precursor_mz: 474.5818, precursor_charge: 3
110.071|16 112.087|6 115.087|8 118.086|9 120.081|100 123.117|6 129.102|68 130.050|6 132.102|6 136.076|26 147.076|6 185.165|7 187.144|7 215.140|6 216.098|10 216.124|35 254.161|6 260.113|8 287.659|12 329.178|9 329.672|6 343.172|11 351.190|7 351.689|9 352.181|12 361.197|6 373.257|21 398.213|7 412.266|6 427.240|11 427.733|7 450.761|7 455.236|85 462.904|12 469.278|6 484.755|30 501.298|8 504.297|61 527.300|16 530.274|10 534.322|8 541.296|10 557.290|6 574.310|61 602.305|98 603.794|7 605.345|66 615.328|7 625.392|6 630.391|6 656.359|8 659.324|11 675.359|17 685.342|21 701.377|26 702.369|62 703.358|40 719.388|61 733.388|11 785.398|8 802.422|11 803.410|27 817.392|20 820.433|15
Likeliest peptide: RPGSGFTNTMRVV [99%]
Modifications: none; Error: -0.7 ppm; Matched intensity: 62%; Species: Homo sapiens; Measured neutral mass: 1420.724 Da; Order not fixed by the main ion series: R1-P2, G3-S4, R11-V12
Fragment annotation:
110.071|16(unknown) 112.087|6(imm(R-NH3)) 115.087|8(unknown) 118.086|9(y1+) 120.081|100(imm(F)) 123.117|6(unknown) 129.102|68(unknown) 130.050|6(unknown) 132.102|6(unknown) 136.076|26(unknown) 147.076|6(unknown) 185.165|7(unknown) 187.144|7(unknown) 215.140|6(unknown) 216.098|10(internal TN) 216.124|35(unknown) 254.161|6(b2+) 260.113|8(unknown) 287.659|12(unknown) 329.178|9(unknown) 329.672|6(unknown) 343.172|11(b7-H2O++) 351.190|7(y6-H2O++) 351.689|9(unknown) 352.181|12(b7++) 361.197|6(unknown) 373.257|21(y3+) 398.213|7(b4+) 412.266|6(unknown) 427.240|11(a5+) 427.733|7(unknown) 450.761|7(unknown) 455.236|85(b5+) 462.904|12(unknown) 469.278|6(unknown) 484.755|30(unknown) 501.298|8(unknown) 504.297|61(y4+) 527.300|16(unknown) 530.274|10(unknown) 534.322|8(unknown) 541.296|10(unknown) 557.290|6(unknown) 574.310|61(a6+) 602.305|98(b6+) 603.794|7(unknown) 605.345|66(y5+) 615.328|7(unknown) 625.392|6(unknown) 630.391|6(unknown) 656.359|8(unknown) 659.324|11(unknown) 675.359|17(a7+) 685.342|21(b7-H2O+) 701.377|26(y6-H2O+) 702.369|62(unknown) 703.358|40(b7+) 719.388|61(y6+) 733.388|11(unknown) 785.398|8(unknown) 802.422|11(y7-H2O+) 803.410|27(y7-NH3+) 817.392|20(b8+) 820.433|15(y7+)

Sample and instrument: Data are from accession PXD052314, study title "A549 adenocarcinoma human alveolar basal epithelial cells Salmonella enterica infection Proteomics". Species in the dataset: Escherichia coli and Homo sapiens. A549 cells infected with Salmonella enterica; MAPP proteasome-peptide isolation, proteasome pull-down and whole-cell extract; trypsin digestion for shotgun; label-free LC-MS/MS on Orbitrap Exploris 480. Experimental condition: strain: A549; material: cells. No digest: the peptides were measured without adding a protease. Fragmentation was carried out by HCD, with Orbitrap Exploris 480 as the instrument.